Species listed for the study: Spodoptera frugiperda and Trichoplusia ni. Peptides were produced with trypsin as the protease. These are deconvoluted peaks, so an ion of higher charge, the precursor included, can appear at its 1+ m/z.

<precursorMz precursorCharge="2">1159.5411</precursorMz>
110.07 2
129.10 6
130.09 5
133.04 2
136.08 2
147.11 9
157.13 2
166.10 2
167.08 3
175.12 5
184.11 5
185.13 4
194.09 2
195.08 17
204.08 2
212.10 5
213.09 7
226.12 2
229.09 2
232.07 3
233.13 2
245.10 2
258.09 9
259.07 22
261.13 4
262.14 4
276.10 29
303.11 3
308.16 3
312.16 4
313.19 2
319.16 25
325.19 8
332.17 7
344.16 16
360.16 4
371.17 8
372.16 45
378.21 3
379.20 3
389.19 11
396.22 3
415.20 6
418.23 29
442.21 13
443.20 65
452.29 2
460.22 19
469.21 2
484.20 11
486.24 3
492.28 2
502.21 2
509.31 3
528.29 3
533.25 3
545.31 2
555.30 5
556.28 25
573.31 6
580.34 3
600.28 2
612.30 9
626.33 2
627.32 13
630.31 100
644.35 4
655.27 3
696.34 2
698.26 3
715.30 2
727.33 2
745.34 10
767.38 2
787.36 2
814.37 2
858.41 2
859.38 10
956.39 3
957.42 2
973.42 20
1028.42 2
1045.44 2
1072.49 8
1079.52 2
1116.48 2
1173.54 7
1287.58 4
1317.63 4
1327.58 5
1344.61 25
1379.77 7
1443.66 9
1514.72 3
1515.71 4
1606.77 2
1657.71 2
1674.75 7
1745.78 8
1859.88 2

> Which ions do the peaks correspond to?
129.10 (y1-H2O), 130.09 (y1-NH3), 133.04 (imm C(cam)), 147.11 (y1), 157.13 (int. IA-CO), 185.13 (int. IA), 212.10 (b2-CH4SO), 213.09 (int. DP), 229.09 (int. NN), 232.07 (int. AC[Carbamidomethyl]), 233.13 (int. M[Oxidation]I-CO), 258.09 (b2-H2O), 259.07 (b2-NH3), 261.13 (int. M[Oxidation]I), 262.14 (y2), 276.10 (b2), 303.11 (int. AC[Carbamidomethyl]A), 312.16 (int. PDV), 319.16 (y3), 325.19 (b3-CH4SO), 332.17 (int. M[Oxidation]IA), 371.17 (b3-H2O), 372.16 (b3-NH3), 389.19 (b3), 396.22 (b4-CH4SO), 418.23 (y4), 442.21 (b4-H2O), 443.20 (b4-NH3), 460.22 (b4), 484.20 (int. PDVGD), 509.31 (b5-CH4SO), 533.25 (y5), 545.31 (a5), 555.30 (b5-H2O), 556.28 (b5-NH3), 573.31 (b5), 580.34 (b6-CH4SO), 612.30 (y6-H2O), 626.33 (b6-H2O), 627.32 (b6-NH3), 630.31 (y6), 644.35 (b6), 727.33 (y7-H2O), 745.34 (y7), 859.38 (y8), 956.39 (y9-NH3), 973.42 (y9), 1072.49 (y10), 1173.54 (y11), 1287.58 (y12), 1327.58 (y13-NH3), 1344.61 (y13), 1443.66 (y14), 1514.72 (y15), 1657.71 (y16-NH3), 1674.75 (y16), 1745.78 (y17)

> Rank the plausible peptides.
QM[Oxidation]IALAC[Carbamidomethyl]AVGNTVNNDPDVGDK
Probability: 99%
Not ruled out: nothing close

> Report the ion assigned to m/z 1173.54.
That's y11 at m/z 1173.54, in other words the last 11 residues (TVNNDPDVGDK), charge 1+.